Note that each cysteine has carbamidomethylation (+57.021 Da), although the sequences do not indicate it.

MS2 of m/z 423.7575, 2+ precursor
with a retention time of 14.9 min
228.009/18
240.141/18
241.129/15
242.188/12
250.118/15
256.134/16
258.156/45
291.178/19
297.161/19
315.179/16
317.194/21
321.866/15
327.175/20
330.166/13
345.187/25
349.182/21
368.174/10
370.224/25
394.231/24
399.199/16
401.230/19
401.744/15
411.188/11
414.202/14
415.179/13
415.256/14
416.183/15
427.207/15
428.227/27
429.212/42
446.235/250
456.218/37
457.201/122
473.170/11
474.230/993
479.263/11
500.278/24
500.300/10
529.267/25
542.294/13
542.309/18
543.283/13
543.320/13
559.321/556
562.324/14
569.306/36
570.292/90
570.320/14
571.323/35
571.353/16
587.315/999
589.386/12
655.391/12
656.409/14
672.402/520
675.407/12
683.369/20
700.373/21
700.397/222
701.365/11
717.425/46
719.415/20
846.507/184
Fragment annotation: 258.156 -> b(2), 345.187 -> b(3), 474.230 -> b(4), 587.315 -> b(5), 700.397 -> b(6), 242.188 -> y(2)-H2O, 240.141 -> b(2)-H2O, 241.129 -> b(2)-NH3, 327.175 -> b(3)-H2O, 456.218 -> b(4)-H2O, 457.201 -> b(4)-NH3, 569.306 -> b(5)-H2O, 570.292 -> b(5)-NH3, 683.369 -> b(6)-NH3, 317.194 -> a(3), 446.235 -> a(4), 559.321 -> a(5), 672.402 -> a(6), 846.507 -> prec, 330.166 -> internal SEL
ID: RTSELIK
Est. probability: 95%
Close rivals: none
Error: +4.0 ppm | Bond coverage: 5 of 6 | Precursor neutral mass: 845.500 Da | Stretches of unproven order: R1-T2

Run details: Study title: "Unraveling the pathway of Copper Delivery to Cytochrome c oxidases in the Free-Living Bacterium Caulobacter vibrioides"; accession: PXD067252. The sample is from Caulobacter vibrioides NA1000. Recorded for this sample: strain: NA1000; material: whole cells. Protease: trypsin. The spectra were recorded on timsTOF Pro.